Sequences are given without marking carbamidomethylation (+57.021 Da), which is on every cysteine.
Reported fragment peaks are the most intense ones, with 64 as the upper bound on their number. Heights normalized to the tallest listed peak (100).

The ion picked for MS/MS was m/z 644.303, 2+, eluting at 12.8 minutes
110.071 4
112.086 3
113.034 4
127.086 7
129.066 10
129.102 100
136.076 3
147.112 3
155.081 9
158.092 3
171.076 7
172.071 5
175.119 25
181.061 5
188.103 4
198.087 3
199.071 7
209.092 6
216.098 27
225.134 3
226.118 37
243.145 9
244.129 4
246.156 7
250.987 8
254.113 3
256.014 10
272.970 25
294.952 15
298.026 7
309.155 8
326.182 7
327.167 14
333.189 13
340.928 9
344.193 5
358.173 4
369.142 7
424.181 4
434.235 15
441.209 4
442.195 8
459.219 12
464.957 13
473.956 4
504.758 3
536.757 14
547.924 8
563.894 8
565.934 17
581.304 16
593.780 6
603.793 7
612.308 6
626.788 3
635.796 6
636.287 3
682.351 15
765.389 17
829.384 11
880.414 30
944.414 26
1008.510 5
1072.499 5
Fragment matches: 175.119 = y1; 246.156 = y2; 333.189 = y3; 434.235 = y4; 581.304 = y5; 682.351 = y6; 829.384 = y7; 944.414 = y8; 1072.499 = y9; 536.757 = y9++; 593.780 = y10++; 216.098 = b2; 344.193 = b3; 459.219 = b4; 158.092 = y1-NH3; 765.389 = y7-CH4SO; 880.414 = y8-CH4SO; 1008.510 = y9-CH4SO; 504.758 = y9-CH4SO++; 198.087 = b2-H2O; 199.071 = b2-NH3; 326.182 = b3-H2O; 327.167 = b3-NH3; 441.209 = b4-H2O; 442.195 = b4-NH3; 188.103 = a2; 612.308 = parent-CH4SO++; 358.173 = int(NKD); 112.086 = immonium R-NH3
Top candidate: TNKDM(+15.99)TFTSAR (99%)
Modifications: oxidation on M5 | Formula: C52H86N16O20S | Calculated mass: 1286.5925 Da | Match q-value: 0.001

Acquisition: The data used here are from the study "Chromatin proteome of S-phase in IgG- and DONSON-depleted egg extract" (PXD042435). The specimen is from Xenopus laevis. Protein digestion was performed with trypsin. Measurements were performed with Orbitrap Fusion Lumos as the instrument.